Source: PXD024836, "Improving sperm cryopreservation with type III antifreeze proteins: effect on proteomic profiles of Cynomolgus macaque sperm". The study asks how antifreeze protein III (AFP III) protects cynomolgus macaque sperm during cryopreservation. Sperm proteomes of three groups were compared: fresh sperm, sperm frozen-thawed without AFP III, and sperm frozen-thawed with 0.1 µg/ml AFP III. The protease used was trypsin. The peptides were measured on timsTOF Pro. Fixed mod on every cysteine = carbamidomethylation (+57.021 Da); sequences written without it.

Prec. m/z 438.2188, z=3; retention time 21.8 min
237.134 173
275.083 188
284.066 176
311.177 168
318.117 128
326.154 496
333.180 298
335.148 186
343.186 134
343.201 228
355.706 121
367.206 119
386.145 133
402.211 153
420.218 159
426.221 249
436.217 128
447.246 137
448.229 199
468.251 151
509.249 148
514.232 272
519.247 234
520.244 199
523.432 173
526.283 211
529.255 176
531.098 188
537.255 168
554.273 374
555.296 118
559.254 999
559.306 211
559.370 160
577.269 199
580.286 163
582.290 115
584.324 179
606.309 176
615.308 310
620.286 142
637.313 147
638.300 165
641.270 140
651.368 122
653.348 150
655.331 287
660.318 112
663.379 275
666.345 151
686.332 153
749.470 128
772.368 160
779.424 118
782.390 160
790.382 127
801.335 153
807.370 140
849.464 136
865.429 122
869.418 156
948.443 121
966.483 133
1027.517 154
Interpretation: T(-h2o)WRPNVELCR - strong
Modified residues: dehydration on T1; Calculated monoisotopic mass: 1311.6506 Da; Precursor error: -12.2 ppm; Matched intensity: 27%; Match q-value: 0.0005
Identified fragments:
m/z 335.148: y2
m/z 448.229: y3
m/z 577.269: y4
m/z 790.382: y6
m/z 615.308: y9 2+
m/z 426.221: b3
m/z 637.313: b5
m/z 865.429: b7
m/z 318.117: y2-NH3
m/z 559.254: y4-H2O
m/z 772.368: y6-H2O
m/z 869.418: y7-H2O
m/z 606.309: y9-H2O 2+
m/z 620.286: b5-NH3